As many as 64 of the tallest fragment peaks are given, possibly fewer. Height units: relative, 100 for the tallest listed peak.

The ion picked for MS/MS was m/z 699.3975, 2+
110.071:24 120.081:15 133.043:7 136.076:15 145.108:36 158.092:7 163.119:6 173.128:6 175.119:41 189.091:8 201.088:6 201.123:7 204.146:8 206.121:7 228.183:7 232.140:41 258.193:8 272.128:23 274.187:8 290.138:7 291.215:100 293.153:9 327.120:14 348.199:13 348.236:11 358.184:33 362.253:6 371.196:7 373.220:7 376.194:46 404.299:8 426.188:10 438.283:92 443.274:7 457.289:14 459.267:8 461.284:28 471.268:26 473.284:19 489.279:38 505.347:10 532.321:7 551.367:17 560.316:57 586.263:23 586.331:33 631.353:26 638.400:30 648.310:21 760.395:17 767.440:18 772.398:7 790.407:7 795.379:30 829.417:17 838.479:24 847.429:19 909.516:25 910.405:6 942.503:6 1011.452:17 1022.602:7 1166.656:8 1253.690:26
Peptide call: [iTRAQ4plex]-SGSLAAESIFK[iTRAQ4plex]
Reliability: near certain
Not ruled out: nothing close
Precursor mass error: -0.1 ppm; Measured neutral mass: 1396.780 Da
Ion assignments: 291.215 (y1), 438.283 (y2), 560.316 (b5), 376.194 (b3), 232.140 (b1), 489.279 (b4), 145.108 (tag ion), 358.184 (b3-H2O), 638.400 (y4), 461.284 (a4), 471.268 (b4-H2O), 631.353 (b6), 909.516 (y7), 838.479 (y6), 847.429 (b8), 767.440 (y5), 551.367 (y3), 760.395 (b7), 829.417 (b8-H2O), 120.081 (immonium F), 348.199 (a3), 204.146 (a1), 1166.656 (y10), 274.187 (y1-NH3), 1022.602 (y8), 532.321 (a5), 201.123 (SL internal), 942.503 (b9-H2O), 173.128 (SL-CO internal), 201.088 (AE internal)

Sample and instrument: The material is from Mus musculus. Sample conditions: material: sperm; itraq mix: Cmtm4 knockout and wild type. Cleavage enzyme: trypsin. The data come from Q Exactive.